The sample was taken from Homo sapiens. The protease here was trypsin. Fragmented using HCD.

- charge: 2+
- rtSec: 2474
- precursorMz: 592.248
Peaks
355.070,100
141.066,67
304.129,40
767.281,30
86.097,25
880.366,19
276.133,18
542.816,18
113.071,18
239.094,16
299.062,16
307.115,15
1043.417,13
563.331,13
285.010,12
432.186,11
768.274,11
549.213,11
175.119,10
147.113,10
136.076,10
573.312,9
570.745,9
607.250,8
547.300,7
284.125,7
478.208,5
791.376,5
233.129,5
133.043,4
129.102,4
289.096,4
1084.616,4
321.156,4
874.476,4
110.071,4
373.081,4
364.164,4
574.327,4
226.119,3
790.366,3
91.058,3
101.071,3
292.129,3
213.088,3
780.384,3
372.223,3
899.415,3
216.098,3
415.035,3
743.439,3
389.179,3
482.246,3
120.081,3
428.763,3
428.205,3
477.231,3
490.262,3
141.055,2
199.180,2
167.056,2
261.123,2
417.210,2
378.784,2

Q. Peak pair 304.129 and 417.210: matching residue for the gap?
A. Here the gap is 113.081, a match for leucine or isoleucine (L/I) with its residue mass of 113.084.

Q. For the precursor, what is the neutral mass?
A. 1182.481 Da, the result of (m/z minus 1.00728) times 2.

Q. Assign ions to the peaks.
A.
- y1 +K, 147.11
- y3 +C(cam)G, 364.16
- y5 +NE, 607.25
- y6 +C(cam), 767.28
- y7 +I, 880.37
- b1 +(carb)-P, 141.07
- b2 +Y, 304.13
- b3 +I, 417.21
- y1-18, 129.10
- a1, 113.07
- a2, 276.13
- imm(L/I), 86.10
- imm(C(cam)), 133.04
- imm(Y), 136.08

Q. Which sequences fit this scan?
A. (carb)-PYIC(cam)NEC(cam)GK
ID confidence: 0.90
Also possible: (carb)-PYLC(cam)NEC(cam)GK (confidence 0.05)

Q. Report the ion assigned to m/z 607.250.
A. m/z 607.250 = y5; the last 5 residues (NECGK), charge 1+.

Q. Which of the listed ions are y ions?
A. y1, y3, y5, y6 and y7.